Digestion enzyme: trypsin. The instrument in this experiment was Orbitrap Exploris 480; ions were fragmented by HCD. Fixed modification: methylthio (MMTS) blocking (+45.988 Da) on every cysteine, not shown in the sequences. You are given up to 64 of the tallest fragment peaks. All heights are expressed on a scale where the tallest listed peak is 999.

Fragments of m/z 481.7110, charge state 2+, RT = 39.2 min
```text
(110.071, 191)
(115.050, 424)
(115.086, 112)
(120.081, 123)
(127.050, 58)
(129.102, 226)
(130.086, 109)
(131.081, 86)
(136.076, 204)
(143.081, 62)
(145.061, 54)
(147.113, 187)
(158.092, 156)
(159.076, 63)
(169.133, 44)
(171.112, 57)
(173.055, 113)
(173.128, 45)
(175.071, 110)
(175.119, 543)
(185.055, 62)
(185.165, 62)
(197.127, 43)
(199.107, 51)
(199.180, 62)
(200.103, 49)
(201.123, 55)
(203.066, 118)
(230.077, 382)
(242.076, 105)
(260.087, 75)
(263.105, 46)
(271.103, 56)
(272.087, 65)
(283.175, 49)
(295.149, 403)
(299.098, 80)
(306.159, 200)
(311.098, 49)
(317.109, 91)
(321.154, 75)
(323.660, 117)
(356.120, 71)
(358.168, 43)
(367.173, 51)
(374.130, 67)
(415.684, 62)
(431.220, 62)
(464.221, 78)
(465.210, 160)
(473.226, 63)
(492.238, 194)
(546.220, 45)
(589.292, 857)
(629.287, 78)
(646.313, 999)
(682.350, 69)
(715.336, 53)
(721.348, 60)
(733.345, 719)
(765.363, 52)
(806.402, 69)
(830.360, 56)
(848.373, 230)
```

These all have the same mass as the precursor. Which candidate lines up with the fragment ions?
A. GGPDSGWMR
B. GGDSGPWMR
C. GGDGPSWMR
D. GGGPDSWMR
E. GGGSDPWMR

It's B: GGDSGPWMR.

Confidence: high, 99%
Peak assignments: 115.050 [b2]; 127.050 [int(SG-18)]; 145.061 [int(SG)]; 158.092 [y1-17]; 173.055 [int(GD)]; 175.071 [int(DS-28)]; 175.119 [y1]; 185.055 [int(DS-18)]; 203.066 [int(DS)]; 230.077 [b3]; 242.076 [int(GDS-18)]; 260.087 [int(GDS)]; 295.149 [y4^2]; 299.098 [b4-18]; 306.159 [y2]; 317.109 [b4]; 323.660 [y5^2]; 356.120 [b5-18]; 358.168 [y6-18^2]; 367.173 [y6^2]; 374.130 [b5]; 415.684 [y7-18^2]; 492.238 [y3]; 589.292 [y4]; 629.287 [y5-17]; 646.313 [y5]; 715.336 [y6-18]; 733.345 [y6]; 830.360 [y7-18]; 848.373 [y7]